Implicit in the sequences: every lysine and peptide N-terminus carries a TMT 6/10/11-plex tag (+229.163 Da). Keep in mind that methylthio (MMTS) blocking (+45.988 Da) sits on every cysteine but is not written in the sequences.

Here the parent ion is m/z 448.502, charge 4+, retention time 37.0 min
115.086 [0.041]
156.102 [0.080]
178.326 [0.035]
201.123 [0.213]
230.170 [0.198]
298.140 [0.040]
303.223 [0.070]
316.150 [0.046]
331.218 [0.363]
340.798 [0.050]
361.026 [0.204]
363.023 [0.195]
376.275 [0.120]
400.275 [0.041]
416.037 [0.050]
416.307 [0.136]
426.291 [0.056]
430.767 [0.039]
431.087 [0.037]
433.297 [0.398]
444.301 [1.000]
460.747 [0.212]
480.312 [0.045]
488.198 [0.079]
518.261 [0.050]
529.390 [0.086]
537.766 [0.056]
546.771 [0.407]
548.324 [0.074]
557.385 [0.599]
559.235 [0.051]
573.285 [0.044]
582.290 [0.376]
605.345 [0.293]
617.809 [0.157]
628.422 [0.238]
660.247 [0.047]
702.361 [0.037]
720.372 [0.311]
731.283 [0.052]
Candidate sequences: not identified
Precursor neutral mass: 1789.979 Da

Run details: The material is from Mus musculus. Conditions of this sample: strain: C57BL/6J; material: quadriceps muscle; extract: TiO2 phosphopeptide enrichment (acetyl-lysine flow-through); sex: female; mixed groups: young, aged, aged + Corylin, pooled reference. The proteins underwent trypsin digestion. Mass spectrometer used: Orbitrap Fusion Lumos.